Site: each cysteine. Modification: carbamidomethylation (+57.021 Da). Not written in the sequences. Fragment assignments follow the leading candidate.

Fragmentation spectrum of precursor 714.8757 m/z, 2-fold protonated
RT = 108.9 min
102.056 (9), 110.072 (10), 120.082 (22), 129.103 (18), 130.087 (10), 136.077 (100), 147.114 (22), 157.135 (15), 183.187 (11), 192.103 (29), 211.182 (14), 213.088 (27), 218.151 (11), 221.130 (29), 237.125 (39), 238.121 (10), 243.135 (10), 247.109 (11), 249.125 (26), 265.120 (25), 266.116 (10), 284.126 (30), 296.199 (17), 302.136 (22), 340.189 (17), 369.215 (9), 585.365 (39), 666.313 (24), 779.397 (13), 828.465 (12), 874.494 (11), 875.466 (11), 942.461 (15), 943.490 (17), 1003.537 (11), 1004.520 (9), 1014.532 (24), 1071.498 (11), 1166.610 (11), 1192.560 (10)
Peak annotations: y5 = 585.365 | b3-H2O = 284.126 | b2-H2O = 213.088 | y9 = 1014.532 | b3 = 302.136 | y1 = 147.114 | y1-H2O = 129.103 | int(PLE) = 340.189 | y8 = 943.490 | y7 = 828.465 | y1-NH3 = 130.087 | a1 = 102.056
Match: ETAIAN[Deamidated]GWPLEVK
Reliability: very strong, 99%
Modified residues: deamidation on N6; Chemical formula: C65H101N15O21; Theoretical neutral mass: 1427.7296 Da; Error: +5.0 ppm; Intensity explained: 32%; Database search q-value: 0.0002; Protein: Aconitate hydratase, mitochondrial (ACO1, P82611); Location: 364-376; Precursor neutral mass: 1427.737 Da

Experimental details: Taxon: Candida albicans. Protease: trypsin. The mass spectrometer used was LTQ Orbitrap Elite, with HCD as the fragmentation method.